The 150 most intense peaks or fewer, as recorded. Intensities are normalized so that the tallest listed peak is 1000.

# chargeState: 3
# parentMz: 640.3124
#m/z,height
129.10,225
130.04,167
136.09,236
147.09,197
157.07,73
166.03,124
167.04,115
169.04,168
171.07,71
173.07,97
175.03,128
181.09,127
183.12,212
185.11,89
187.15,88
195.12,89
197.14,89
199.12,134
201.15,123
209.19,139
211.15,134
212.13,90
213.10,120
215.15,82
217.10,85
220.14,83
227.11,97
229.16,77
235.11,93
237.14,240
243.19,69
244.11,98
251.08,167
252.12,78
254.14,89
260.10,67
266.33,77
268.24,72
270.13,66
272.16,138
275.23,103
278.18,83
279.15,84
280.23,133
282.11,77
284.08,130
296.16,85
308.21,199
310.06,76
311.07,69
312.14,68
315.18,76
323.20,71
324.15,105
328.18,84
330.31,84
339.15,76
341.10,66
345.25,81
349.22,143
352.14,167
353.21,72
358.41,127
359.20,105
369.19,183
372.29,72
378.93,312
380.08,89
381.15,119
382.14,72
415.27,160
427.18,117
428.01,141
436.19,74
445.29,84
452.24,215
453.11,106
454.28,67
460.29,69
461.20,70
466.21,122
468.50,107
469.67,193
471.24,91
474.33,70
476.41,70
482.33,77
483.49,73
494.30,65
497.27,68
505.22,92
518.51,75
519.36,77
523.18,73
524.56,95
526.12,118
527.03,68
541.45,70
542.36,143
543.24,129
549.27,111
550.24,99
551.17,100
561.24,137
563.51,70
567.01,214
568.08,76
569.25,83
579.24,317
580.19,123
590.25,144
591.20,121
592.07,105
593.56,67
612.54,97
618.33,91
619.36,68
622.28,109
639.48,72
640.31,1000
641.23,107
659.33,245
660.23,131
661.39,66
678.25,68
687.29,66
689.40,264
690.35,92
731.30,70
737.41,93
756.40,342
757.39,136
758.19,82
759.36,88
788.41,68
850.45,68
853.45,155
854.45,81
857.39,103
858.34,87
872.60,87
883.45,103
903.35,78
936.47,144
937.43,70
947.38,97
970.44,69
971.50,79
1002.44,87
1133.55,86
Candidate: VHAYFAPVT(+79.97)PPPSVGGSR
P(correct): 99%
PTMs: phosphorylation on T9
Chemical formula: C85H128N23O26P
Explained intensity: 18%
Bonds covered: 10 of 17
Protein match: F-box/LRR-repeat protein 20 (Fbxl20, Q9CZV8)
Position in protein: 409-426
Species: Mus musculus
Matched peaks:
ion	m/z
y8	756.40
b6	689.40
y7	659.33
b2	237.14
imm Y	136.09
b3	308.21
y9	853.45
a2	209.19
y8 iso1	757.39
a3	280.23
y7 iso1	660.23
y1	175.03
y9++	427.18
y2-H2O	244.11
b6 iso1	690.35
b5	618.33
b4	471.24
y11	1133.55
b6++	345.25
y9 iso1	854.45
y1-H2O	157.07

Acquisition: Source organism: Mus musculus. What were the spectra measured on? Orbitrap Fusion Lumos. Fragment tolerance: 0.5 m/z.